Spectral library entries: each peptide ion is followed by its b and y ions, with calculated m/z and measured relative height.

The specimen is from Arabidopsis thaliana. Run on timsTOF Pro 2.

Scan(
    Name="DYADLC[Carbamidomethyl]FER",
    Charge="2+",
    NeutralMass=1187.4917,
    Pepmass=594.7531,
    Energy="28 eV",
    data={279.098: (0.82, "b2"), 465.162: (0.50, "b4"), 611.261: (0.37, "y4"), 724.345: (0.55, "y5"), 839.372: (1.00, "y6"), 910.409: (0.35, "y7"), 1014.387: (0.65, "b8")}
)

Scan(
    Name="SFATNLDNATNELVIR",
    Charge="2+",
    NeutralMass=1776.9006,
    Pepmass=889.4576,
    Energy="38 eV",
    data={288.203: (1.00, "y2"), 306.145: (0.50, "b3"), 387.271: (0.26, "y3"), 629.398: (0.31, "y5"), 634.320: (0.76, "b6"), 743.441: (0.74, "y6"), 749.346: (0.77, "b7"), 844.489: (0.43, "y7"), 863.389: (0.64, "b8"), 915.526: (0.54, "y8"), 1029.569: (0.53, "y9"), 1035.474: (0.57, "b10"), 1144.596: (0.61, "y10"), 1257.680: (0.37, "y11"), 1371.723: (0.62, "y12")}
)

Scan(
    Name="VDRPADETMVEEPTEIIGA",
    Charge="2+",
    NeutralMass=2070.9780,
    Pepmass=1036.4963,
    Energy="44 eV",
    data={700.388: (0.97, "y7"), 783.363: (0.55, "b7"), 829.430: (1.00, "y8"), 1015.451: (0.21, "b9"), 1114.520: (0.71, "b10"), 1243.562: (0.62, "b11"), 1372.605: (0.87, "b12")}
)

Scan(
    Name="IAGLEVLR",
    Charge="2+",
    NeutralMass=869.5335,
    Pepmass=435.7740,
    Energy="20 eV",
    data={387.271: (0.23, "y3"), 516.314: (0.63, "y4"), 629.398: (0.52, "y5"), 686.420: (1.00, "y6"), 757.457: (0.81, "y7")}
)

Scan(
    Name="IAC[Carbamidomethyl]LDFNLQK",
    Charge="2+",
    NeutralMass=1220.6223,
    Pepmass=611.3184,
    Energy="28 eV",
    data={573.270: (1.00, "b5"), 649.367: (0.96, "y5"), 764.394: (0.49, "y6"), 877.478: (0.46, "y7"), 1037.508: (0.53, "y8"), 1108.546: (0.41, "y9")}
)

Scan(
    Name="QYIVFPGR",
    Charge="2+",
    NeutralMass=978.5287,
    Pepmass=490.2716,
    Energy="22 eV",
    data={292.129: (0.28, "b2"), 329.193: (0.53, "y3"), 405.213: (0.47, "b3"), 476.262: (0.48, "y4"), 575.330: (1.00, "y5"), 688.414: (0.40, "y6"), 851.477: (0.24, "y7")}
)

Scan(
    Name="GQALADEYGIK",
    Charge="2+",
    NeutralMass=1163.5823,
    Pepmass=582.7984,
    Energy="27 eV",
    data={609.324: (0.83, "y5"), 724.351: (0.26, "y6"), 795.388: (1.00, "y7"), 908.472: (0.23, "y8"), 979.509: (0.54, "y9")}
)

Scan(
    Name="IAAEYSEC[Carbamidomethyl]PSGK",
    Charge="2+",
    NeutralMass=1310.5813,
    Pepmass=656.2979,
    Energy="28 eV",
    data={385.208: (1.00, "b4"), 388.219: (0.44, "y4"), 548.250: (0.92, "y5"), 548.271: (0.71, "b5"), 677.292: (0.55, "y6"), 764.324: (0.82, "y7"), 764.346: (0.45, "b7"), 924.377: (0.42, "b8"), 927.388: (0.59, "y8"), 1056.430: (0.44, "y9"), 1127.467: (0.47, "y10")}
)

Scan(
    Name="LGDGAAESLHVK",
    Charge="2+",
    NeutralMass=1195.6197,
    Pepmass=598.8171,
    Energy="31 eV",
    data={246.181: (0.42, "y2"), 286.140: (0.49, "b3"), 343.161: (0.65, "b4"), 383.240: (1.00, "y3"), 414.198: (0.96, "b5"), 485.235: (0.42, "b6"), 496.324: (0.44, "y4"), 583.356: (0.24, "y5"), 614.278: (0.80, "b7"), 712.399: (0.33, "y6"), 783.436: (0.34, "y7"), 854.473: (0.34, "y8"), 911.495: (0.27, "y9"), 1026.521: (0.38, "y10"), 1050.521: (0.33, "b11"), 1083.543: (0.46, "y11")}
)

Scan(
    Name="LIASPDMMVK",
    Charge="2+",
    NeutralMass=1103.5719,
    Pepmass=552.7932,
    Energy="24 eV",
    data={508.262: (0.79, "y4"), 597.324: (0.12, "b6"), 720.342: (0.89, "y6"), 807.374: (0.52, "y7"), 878.411: (1.00, "y8"), 991.495: (0.57, "y9")}
)

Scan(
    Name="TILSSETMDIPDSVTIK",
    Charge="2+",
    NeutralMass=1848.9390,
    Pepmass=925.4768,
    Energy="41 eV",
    data={215.139: (1.00, "b2"), 328.223: (0.37, "b3"), 361.245: (0.61, "y3"), 547.345: (0.18, "y5"), 631.330: (0.47, "b6"), 732.377: (0.89, "b7"), 759.425: (0.94, "y7"), 863.418: (0.33, "b8"), 872.509: (0.23, "y8"), 978.445: (0.73, "b9"), 987.536: (0.77, "y9"), 1091.529: (0.42, "b10"), 1118.576: (0.56, "y10"), 1219.624: (0.51, "y11"), 1348.667: (0.28, "y12")}
)

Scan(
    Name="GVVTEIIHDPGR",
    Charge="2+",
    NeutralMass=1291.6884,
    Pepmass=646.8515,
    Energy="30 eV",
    data={329.193: (0.99, "y3"), 486.256: (0.57, "b5"), 581.279: (0.77, "y5"), 599.340: (0.33, "b6"), 694.363: (0.78, "y6"), 712.424: (0.38, "b7"), 807.447: (0.59, "y7"), 849.483: (0.46, "b8"), 936.490: (0.36, "y8"), 964.510: (0.38, "b9"), 1037.537: (1.00, "y9"), 1136.606: (0.40, "y10")}
)